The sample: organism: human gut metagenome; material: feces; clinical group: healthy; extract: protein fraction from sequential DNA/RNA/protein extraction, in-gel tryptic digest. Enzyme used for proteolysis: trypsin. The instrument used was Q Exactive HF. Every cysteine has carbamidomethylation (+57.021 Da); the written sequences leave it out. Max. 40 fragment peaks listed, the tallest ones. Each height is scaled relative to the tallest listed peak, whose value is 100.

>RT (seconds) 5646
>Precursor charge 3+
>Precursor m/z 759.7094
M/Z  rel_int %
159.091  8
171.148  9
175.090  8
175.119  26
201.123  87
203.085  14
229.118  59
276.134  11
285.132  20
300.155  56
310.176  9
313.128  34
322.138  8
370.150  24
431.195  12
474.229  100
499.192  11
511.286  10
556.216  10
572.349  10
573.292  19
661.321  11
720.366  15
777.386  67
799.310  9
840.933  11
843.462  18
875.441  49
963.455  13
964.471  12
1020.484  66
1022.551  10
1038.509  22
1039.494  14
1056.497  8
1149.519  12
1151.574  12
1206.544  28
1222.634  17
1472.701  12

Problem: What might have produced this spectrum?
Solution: DIAMVFQSYALYPHMTVYK - confident, 99%

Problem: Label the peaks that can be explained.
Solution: 201.123 is a2, 229.118 is b2, 300.155 is b3, 875.441 is y7, 1038.509 is y8, 1222.634 is y10, 203.085 is int. AM, 431.195 is b4, 276.134 is int. FQ, 310.176 is y2, 175.090 is int. AM-28, 322.138 is int. SYA

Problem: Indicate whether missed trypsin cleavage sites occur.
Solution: None present.